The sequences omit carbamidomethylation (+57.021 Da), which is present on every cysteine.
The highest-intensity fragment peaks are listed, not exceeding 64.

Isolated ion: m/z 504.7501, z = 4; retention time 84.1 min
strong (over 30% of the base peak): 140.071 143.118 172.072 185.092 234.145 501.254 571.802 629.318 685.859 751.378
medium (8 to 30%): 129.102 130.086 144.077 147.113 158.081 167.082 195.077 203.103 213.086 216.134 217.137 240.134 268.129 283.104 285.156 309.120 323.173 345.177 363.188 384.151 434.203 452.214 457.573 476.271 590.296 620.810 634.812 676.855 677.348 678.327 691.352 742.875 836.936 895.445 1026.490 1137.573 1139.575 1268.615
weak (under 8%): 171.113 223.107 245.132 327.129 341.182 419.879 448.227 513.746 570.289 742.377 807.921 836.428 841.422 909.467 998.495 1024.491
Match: ETNGIMLDHMREIIESK (confidence 0.90)
Chemical formula: C84H142N24O29S2
Intensity explained: 66%
Precursor neutral mass: 2014.971 Da
Residues whose order the peaks leave open: E1-N3, H9-I13
Ion assignments: 129.102 (y1-H2O), 130.086 (y1-NH3), 143.118 (int. GI-CO), 144.077 (int. NG-CO), 147.113 (y1), 171.113 (int. GI), 172.072 (int. NG), 203.103 (a2), 213.086 (b2-H2O), 216.134 (y2-H2O), 217.137 (int. IM-CO), 234.145 (y2), 245.132 (int. IM), 285.156 (int. NGI), 327.129 (b3-H2O), 345.177 (y3-H2O), 363.188 (y3), 384.151 (b4-H2O), 419.879 (y10+++), 457.573 (y11+++), 476.271 (y4), 501.254 (y12+++), 571.802 (y9++), 629.318 (y10++), 676.855 (y11-H2O++), 677.348 (y11-NH3++), 685.859 (y11++), 742.377 (y12-H2O++), 742.875 (y12-H2O++ 13C), 751.378 (y12++), 807.921 (y13++), 836.428 (y14++), 836.936 (y14++ 13C)

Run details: The sample was digested using trypsin. Instrument = Orbitrap Exploris 480; fragmentation = HCD.